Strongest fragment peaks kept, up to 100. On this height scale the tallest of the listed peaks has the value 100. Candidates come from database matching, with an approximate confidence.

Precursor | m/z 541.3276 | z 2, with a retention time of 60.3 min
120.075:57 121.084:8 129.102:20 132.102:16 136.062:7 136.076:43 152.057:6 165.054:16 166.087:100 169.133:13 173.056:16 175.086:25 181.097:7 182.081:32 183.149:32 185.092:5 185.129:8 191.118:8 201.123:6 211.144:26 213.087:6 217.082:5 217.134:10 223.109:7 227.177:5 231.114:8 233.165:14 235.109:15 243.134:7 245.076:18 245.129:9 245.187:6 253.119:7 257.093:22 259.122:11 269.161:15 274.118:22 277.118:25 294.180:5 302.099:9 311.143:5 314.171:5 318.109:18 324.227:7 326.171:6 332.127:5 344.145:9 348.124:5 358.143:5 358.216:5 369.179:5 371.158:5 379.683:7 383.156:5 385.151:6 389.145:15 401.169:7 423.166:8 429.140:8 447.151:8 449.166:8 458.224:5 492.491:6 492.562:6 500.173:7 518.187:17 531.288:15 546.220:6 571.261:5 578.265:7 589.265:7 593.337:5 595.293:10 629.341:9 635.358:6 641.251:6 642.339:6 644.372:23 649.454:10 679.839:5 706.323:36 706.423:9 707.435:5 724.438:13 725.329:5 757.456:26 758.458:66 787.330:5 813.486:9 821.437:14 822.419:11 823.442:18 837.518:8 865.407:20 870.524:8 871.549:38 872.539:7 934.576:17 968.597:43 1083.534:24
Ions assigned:
- y1 +L, 132.102
- y2 +H, 269.161
- y6, 724.438
- y7 +I, 837.518
- y8 +P, 934.576
- b2 +FP, 245.129
- b3 +I, 358.216
- b7, 813.486
- y6-H2O, 706.423
- a2, 217.134
Matches:
#1 FPIKDLVHL | highly likely, 90%
PTMs: none; Chemical formula: C53H84N12O12; Monoisotopic mass: 1080.6332 Da; Precursor error: +6.9 ppm; Cleavages seen: 5 of 8; Taxon: Homo sapiens; Residues whose order the peaks leave open: K4-V7

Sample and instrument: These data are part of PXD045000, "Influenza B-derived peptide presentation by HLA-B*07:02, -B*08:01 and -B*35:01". The sample analysed here came from Homo sapiens. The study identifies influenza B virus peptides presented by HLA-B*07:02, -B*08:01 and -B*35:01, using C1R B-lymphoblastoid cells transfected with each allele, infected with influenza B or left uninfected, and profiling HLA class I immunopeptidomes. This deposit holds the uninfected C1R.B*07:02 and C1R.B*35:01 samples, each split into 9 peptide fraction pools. The sample: strain: C1R.B*35:01; material: B-lymphoblastoid cells; genotype: transfected with HLA-B*35:01; treatment: uninfected; extract: HLA class I peptides immunopurified with W6/32 antibody; fraction: pool 3. Peptides analyzed as is, no protease digest. The data come from Q Exactive.